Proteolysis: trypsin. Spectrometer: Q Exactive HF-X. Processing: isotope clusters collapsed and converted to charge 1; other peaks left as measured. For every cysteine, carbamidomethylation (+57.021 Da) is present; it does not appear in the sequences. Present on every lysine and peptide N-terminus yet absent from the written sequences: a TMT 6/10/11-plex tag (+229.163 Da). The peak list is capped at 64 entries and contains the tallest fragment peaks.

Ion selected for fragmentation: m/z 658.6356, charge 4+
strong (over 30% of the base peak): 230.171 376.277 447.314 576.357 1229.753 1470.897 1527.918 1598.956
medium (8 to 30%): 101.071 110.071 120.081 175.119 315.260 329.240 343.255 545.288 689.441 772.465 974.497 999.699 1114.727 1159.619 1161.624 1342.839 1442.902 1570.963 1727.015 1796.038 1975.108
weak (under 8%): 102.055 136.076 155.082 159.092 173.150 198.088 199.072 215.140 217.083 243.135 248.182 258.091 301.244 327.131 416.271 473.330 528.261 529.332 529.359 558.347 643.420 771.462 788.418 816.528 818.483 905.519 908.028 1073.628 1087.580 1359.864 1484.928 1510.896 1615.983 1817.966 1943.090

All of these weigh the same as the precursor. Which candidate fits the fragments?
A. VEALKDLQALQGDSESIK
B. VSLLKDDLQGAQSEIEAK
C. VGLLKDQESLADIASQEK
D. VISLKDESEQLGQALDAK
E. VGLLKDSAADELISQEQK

Option B. Matching the b and y ions to the spectrum gives 2 for A, 19 for B, 3 for C, 6 for D and 2 for E.

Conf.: very strong, 99%
Fragment assignments: 376.277 y1, 447.314 y2, 576.357 y3, 689.441 y4, 818.483 y5, 905.519 y6, 1161.624 y9, 329.240 b1, 416.271 b2, 529.359 b3, 999.699 b5, 1114.727 b6, 1229.753 b7, 1342.839 b8, 1470.897 b9, 1527.918 b10, 1598.956 b11, 1727.015 b12, 1943.090 b14, 558.347 y3-H2O, 1087.580 y8-NH3, 1510.896 b10-NH3, 1796.038 b13-H2O, 301.244 a1, 1442.902 a9, 1570.963 a11, 199.072 SE-H2O internal, 215.140 EI-CO internal, 217.083 SE internal, 243.135 EI internal, 101.071 imm. Q, 102.055 imm. E, 230.171 tag ion